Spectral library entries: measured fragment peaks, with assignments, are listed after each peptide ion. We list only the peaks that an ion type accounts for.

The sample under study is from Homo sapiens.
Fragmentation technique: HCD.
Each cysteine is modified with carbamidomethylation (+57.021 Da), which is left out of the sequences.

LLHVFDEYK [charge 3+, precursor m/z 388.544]
	[110.072,74.5] [imm(H)]
	[120.082,50.8] [imm(F)]
	[129.103,46.5] [y1-H2O]
	[130.087,27.2] [y1-NH3]
	[136.077,44.9] [imm(Y)]
	[147.114,31.1] [y1]
	[199.182,7.5] [a2]
	[209.141,21.1] [internal HV-CO]
	[219.151,9.8] [internal VF-CO]
	[223.157,17.5] [internal LH-CO]
	[237.136,24.1] [internal HV]
	[245.077,12.0] [internal DE]
	[247.147,10.9] [internal VF]
	[251.152,100.0] [internal LH]
	[263.104,13.0] [internal FD]
	[292.168,12.1] [y2-H2O]
	[310.179,62.2] [y2]
	[346.226,16.3] [b3-H2O]
	[350.221,28.1] [internal LHV]
	[364.236,31.3] [b3]
	[392.148,8.7] [internal FDE]
	[421.212,32.7] [y3-H2O]
	[439.222,11.0] [y3]
	[499.235,13.3] [internal HVFD]
	[554.250,19.4] [y4]
	[701.318,34.4] [y5]
	[800.388,47.5] [y6]
Probability: 95%

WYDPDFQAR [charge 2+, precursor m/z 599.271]
	[101.071,7.5] [imm(Q)]
	[120.081,19.9] [imm(F)]
	[136.076,24.2] [imm(Y)]
	[159.092,63.1] [imm(W)]
	[175.119,13.5] [y1]
	[246.156,7.4] [y2]
	[322.155,39.9] [a2]
	[367.188,10.0] [y6++]
	[521.283,30.3] [y4]
	[590.755,6.9] [prec-NH3++]
	[733.362,100.0] [y6]
	[848.389,35.5] [y7]
	[1011.457,11.8] [y8]
Probability: 99%

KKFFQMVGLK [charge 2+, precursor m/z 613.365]
	[120.082,65.2] [imm(F)]
	[129.103,57.2] [y1-H2O]
	[130.087,29.7] [y1-NH3]
	[143.119,51.8] [internal GL-CO]
	[147.114,59.8] [y1]
	[171.114,22.5] [internal GL]
	[317.221,43.1] [y3]
	[416.290,17.2] [y4]
	[549.316,30.2] [y9++]
	[604.852,100.0] [prec-NH3++]
	[810.438,18.4] [b6]
	[822.461,38.3] [y7]
	[909.513,21.4] [b7]
	[949.506,14.0] [b8-NH3]
	[966.532,37.7] [b8]
	[969.540,21.0] [y8]
	[1079.612,35.6] [b9]
	[1097.623,38.1] [y9]
Probability: 99%

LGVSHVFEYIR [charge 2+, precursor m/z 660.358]
	[110.072,35.9] [imm(H)]
	[120.081,27.0] [imm(F)]
	[136.076,32.0] [imm(Y)]
	[171.113,14.8] [b2]
	[175.119,39.0] [y1]
	[209.141,13.3] [internal HV-CO]
	[225.099,34.7] [internal SH]
	[237.135,11.7] [internal HV]
	[324.168,14.3] [internal VSH]
	[451.268,18.1] [y3]
	[466.279,14.1] [a5]
	[482.259,34.6] [y7++]
	[494.273,23.3] [b5]
	[525.773,40.8] [y8++]
	[580.311,10.9] [y4]
	[593.341,22.7] [b6]
	[603.818,30.7] [y10++]
	[651.355,10.7] [prec-H2O++]
	[727.376,100.0] [y5]
	[826.443,84.6] [y6]
	[963.505,30.8] [y7]
	[1050.536,28.7] [y8]
Probability: 99%

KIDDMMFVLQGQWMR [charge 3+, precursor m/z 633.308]
	[101.071,14.0] [imm(Q)]
	[104.053,10.5] [imm(M)]
	[120.081,90.3] [imm(F)]
	[159.091,12.8] [imm(W)]
	[175.118,17.2] [y1]
	[242.149,11.7] [internal LQ]
	[306.158,10.9] [y2]
	[492.237,15.5] [y3]
	[603.277,11.9] [b5]
	[620.294,8.5] [y4]
	[677.316,100.0] [y5]
	[734.317,35.5] [b6]
	[788.350,21.8] [y6-NH3]
	[805.375,80.5] [y6]
	[853.388,6.2] [b14-H2O++]
	[881.387,53.9] [b7]
	[901.434,6.8] [y7-NH3]
	[918.459,47.6] [y7]
	[980.455,48.0] [b8]
	[1017.524,6.9] [y8]
	[1093.534,7.6] [b9]
Probability: 99%